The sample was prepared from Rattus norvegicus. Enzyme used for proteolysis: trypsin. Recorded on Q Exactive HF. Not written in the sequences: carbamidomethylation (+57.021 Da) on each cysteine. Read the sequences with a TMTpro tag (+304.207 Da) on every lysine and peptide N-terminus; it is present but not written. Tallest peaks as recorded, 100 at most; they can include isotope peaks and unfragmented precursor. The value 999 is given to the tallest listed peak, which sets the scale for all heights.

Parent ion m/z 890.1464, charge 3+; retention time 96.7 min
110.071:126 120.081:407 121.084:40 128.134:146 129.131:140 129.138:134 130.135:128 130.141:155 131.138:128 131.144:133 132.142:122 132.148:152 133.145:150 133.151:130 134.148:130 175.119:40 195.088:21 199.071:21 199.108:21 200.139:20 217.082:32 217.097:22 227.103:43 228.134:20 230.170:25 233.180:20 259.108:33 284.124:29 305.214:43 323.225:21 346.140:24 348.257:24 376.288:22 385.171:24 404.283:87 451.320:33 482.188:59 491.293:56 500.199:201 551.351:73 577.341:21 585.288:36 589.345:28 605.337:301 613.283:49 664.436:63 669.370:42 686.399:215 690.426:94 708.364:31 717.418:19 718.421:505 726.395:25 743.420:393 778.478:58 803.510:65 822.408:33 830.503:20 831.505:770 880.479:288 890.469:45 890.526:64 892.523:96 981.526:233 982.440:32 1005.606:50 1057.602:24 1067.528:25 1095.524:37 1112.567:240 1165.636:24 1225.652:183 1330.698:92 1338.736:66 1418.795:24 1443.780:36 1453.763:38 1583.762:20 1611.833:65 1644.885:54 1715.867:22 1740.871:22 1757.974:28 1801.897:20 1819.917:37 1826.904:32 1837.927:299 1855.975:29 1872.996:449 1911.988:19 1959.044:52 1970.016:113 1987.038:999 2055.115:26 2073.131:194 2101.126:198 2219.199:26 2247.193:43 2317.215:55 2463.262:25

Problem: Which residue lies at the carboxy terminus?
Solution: R, that is, arginine.

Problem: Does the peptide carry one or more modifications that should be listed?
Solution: Nope.

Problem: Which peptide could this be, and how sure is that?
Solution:
- WNLIPEGTDILMTHGPPLGFR: secure, 99%

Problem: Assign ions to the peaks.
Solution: [(110.071, "imm H"), (120.081, "imm F"), (121.084, "imm F M+1"), (128.134, "reporter ion"), (129.131, "reporter ion"), (129.138, "reporter ion"), (130.135, "reporter ion"), (130.141, "reporter ion"), (131.138, "reporter ion"), (131.144, "reporter ion"), (132.142, "reporter ion"), (132.148, "reporter ion"), (133.145, "reporter ion"), (133.151, "reporter ion"), (134.148, "reporter ion"), (175.119, "y1"), (195.088, "internal-HG"), (199.071, "internal-TD-18"), (199.108, "internal-PE-28"), (200.139, "internal-NL-28"), (217.082, "internal-TD"), (227.103, "internal-PE"), (228.134, "internal-NL"), (284.124, "internal-PEG"), (305.214, "intact tag"), (385.171, "internal-PEGT"), (491.293, "b1"), (500.199, "internal-PEGTD"), (577.341, "a2"), (589.345, "y5"), (605.337, "b2"), (613.283, "internal-PEGTDI"), (669.370, "y6-17"), (686.399, "y6"), (690.426, "a3"), (718.421, "b3"), (726.395, "y7-17"), (743.420, "y7"), (803.510, "a4"), (831.505, "b4"), (880.479, "y8"), (981.526, "y9"), (1057.602, "b6"), (1112.567, "y10"), (1225.652, "y11"), (1330.698, "b9"), (1338.736, "y12"), (1443.780, "b10"), (1453.763, "y13"), (1611.833, "y15"), (1740.871, "y16"), (1819.917, "y17-18"), (1837.927, "y17")]

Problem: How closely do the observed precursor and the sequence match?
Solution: Theoretical m/z = 890.1462, thus error = +0.2 ppm.

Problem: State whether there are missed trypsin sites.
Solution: Zero missed sites.

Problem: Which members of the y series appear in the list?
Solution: y1, y5, y6, y7, y8, y9, y10, y11, y12, y13, y15, y16 and y17.

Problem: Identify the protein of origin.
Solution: Metallophosphoesterase MPPED2 (Mpped2, B1WBP0), residues 200 to 220.